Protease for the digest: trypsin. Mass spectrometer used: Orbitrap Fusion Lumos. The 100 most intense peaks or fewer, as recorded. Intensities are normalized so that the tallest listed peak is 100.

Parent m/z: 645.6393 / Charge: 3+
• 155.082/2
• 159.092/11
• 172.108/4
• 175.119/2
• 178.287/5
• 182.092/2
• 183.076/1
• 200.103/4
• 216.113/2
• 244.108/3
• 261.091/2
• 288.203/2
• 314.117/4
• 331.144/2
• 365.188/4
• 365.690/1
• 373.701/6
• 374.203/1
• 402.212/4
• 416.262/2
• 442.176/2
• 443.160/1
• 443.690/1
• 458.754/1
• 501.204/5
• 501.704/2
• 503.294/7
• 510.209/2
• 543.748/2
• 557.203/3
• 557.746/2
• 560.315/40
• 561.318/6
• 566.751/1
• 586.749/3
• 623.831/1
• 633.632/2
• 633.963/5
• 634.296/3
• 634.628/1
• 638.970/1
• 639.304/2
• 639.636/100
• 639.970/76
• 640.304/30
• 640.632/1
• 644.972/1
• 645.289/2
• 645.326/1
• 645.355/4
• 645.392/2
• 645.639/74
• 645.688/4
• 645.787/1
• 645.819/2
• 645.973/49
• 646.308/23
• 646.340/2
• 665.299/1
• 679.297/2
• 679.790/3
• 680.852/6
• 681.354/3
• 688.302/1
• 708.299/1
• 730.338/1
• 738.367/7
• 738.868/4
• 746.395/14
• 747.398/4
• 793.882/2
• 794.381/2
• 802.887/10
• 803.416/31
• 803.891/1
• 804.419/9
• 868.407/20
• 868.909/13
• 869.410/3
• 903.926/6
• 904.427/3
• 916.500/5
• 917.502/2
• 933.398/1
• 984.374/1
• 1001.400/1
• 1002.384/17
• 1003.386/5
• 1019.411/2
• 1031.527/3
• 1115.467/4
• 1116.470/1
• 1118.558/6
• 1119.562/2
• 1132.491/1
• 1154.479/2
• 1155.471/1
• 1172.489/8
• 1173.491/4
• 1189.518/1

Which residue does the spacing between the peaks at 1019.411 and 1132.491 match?
Delta = 113.080; match: leucine or isoleucine (L/I) (residue mass 113.084).

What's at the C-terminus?
It is arginine (R).

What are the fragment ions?
175.119 -> y1; 288.203 -> y2; 416.262 -> y3; 503.294 -> y4; 560.315 -> y5; 746.395 -> y6; 373.701 -> y6^2+; 803.416 -> y7; 402.212 -> y7^2+; 916.500 -> y8; 458.754 -> y8^2+; 1031.527 -> y9; 1118.558 -> y10; 623.831 -> y11^2+; 680.852 -> y12^2+; 738.367 -> y13^2+; 802.887 -> y14^2+; 868.407 -> y15^2+; 903.926 -> y16^2+; 200.103 -> b2; 331.144 -> b3; 1019.411 -> b9; 510.209 -> b9^2+; 1132.491 -> b10; 566.751 -> b10^2+; 1189.518 -> b11; 688.302 -> b12^2+; 365.188 -> y6-17^2+; 793.882 -> y14-18^2+; 182.092 -> b2-18; 183.076 -> b2-17; 314.117 -> b3-17; 442.176 -> b4-18; 443.160 -> b4-17; 557.203 -> b5-18; 443.690 -> b8-18^2+; 1001.400 -> b9-18; 1002.384 -> b9-17; 501.204 -> b9-18^2+; 1115.467 -> b10-17; 557.746 -> b10-18^2+; 1172.489 -> b11-17; 586.749 -> b11-17^2+; 679.297 -> b12-18^2+; 679.790 -> b12-17^2+; 708.299 -> b13-17^2+; 172.108 -> a2; 639.636 -> p-18^3+; 645.639 -> p^3+; 216.113 -> internal-GW-28; 244.108 -> internal-GW; 261.091 -> internal-ME; 159.092 -> immonium W; 365.690 -> y6-17^2+ isotope; 374.203 -> y6^2+ isotope; 501.704 -> b9-18^2+ isotope; 561.318 -> y5 isotope; 639.970 -> p-18^3+ isotope; 640.304 -> p-18^3+ 2nd isotope; 681.354 -> y12^2+ isotope; 738.868 -> y13^2+ isotope; 747.398 -> y6 isotope; 794.381 -> y14-18^2+ isotope; 804.419 -> y7 isotope; 868.909 -> y15^2+ isotope; 869.410 -> y15^2+ 2nd isotope; 904.427 -> y16^2+ isotope; 917.502 -> y8 isotope; 1003.386 -> b9-17 isotope; 1116.470 -> b10-17 isotope; 1119.562 -> y10 isotope; 1173.491 -> b11-17 isotope

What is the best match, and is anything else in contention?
{"QAMEDNKSDIGWGSQIR": 0.99}

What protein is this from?
Peptide chain release factor 2 (prfB, P66024), residues 308 to 324.